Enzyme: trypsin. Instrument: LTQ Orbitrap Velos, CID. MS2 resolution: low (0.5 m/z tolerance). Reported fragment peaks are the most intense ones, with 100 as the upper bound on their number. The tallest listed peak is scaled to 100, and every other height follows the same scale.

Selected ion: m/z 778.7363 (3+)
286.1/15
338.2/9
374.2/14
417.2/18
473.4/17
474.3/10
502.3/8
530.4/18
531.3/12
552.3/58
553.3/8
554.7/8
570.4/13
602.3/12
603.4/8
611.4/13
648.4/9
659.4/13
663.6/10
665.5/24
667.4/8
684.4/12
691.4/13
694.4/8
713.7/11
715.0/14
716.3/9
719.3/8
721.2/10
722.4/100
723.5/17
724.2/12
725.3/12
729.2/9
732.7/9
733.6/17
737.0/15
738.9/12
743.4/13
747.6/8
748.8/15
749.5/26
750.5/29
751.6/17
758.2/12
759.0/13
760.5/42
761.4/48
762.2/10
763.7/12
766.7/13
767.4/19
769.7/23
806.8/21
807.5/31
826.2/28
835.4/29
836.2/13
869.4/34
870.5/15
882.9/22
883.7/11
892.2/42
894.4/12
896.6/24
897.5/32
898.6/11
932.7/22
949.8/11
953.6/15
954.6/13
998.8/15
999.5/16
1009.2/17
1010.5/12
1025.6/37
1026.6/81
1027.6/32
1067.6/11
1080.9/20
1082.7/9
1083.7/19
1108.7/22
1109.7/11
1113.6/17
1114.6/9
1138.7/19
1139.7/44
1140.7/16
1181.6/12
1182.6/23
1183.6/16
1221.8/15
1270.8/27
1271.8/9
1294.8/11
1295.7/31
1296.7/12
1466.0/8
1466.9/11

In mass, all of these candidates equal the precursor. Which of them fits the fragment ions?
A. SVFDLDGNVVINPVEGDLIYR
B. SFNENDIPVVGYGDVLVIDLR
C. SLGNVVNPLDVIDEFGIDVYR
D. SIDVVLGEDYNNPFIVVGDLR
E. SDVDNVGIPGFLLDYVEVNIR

Selected: C, SLGNVVNPLDVIDEFGIDVYR.

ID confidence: firm, 99%
Peak assignments:
y2: 338.2
y4: 552.3
b6: 570.4
b12++: 611.4
y5-NH3: 648.4
y11++: 663.6
y5: 665.5
b7-NH3: 667.4
b7: 684.4
y6: 722.4
y6 iso1: 723.5
b14++: 733.6
y14++: 826.2
b16++: 835.4
y7: 869.4
y7 iso1: 870.5
y15++ or b17-H2O++: 882.9
b17++: 892.2
y16++: 932.7
b18++: 949.8
y19++: 1067.6
b11: 1108.7
b11 iso1: 1109.7
y9: 1113.6
y9 iso1: 1114.6
b12: 1221.8